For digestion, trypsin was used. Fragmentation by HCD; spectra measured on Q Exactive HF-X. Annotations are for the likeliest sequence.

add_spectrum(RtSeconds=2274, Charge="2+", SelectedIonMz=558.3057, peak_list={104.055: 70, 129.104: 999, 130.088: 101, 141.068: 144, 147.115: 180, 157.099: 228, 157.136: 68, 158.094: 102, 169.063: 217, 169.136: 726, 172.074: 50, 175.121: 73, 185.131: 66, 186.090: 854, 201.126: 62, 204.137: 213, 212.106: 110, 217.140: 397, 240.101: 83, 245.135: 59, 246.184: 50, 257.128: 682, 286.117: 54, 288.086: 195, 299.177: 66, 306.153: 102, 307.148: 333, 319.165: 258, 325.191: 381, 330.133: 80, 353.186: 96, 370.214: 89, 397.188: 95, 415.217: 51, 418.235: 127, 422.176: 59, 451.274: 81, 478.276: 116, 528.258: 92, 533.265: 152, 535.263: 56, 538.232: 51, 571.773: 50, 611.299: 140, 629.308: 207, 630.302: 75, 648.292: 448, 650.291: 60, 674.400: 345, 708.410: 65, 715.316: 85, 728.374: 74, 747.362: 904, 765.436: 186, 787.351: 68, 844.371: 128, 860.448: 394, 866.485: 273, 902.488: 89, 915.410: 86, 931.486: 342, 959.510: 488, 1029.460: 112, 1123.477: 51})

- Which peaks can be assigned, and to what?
  m/z 104.055: M immonium
m/z 129.104: a2+
m/z 130.088: y1-NH3+
m/z 147.115: y1+
m/z 157.099: b2+
m/z 172.074: int. GGG
m/z 246.184: y2+
m/z 286.117: int. GGGN
m/z 478.276: y4+
m/z 674.400: y6+
m/z 902.488: y9+
m/z 959.510: y10+

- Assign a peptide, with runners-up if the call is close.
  {"GVGGGNPVTMVK": "99%"}

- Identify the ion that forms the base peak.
  The peak at m/z 129.104 is assigned to a2+, which represents the first 2 residues (GV), charge 1+, minus CO.

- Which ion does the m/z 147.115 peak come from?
  At m/z 147.115 the ion is y1+, which denotes the last residue (K), charge 1+.